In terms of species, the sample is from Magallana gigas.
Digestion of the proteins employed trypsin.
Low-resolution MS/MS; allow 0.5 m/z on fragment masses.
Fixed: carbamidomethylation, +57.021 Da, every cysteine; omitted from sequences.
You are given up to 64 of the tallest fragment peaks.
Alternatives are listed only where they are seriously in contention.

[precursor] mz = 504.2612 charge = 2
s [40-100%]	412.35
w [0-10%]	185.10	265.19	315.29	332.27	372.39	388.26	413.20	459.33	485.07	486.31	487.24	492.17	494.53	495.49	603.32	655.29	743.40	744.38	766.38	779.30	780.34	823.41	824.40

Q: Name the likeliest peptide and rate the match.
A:
  ALPAYSETR - high

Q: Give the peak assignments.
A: 412.35 (y(7)^2+) | 492.17 (y(4)) | 495.49 (precursor-H2O^2+) | 603.32 (b(6)) | 823.41 (y(7)) | 824.40 (y(7) M+1)

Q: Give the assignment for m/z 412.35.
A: The peak at m/z 412.35 comes from y(7)^2+, that is, the last 7 residues (PAYSETR), charge 2+.

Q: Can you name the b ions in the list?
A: b6.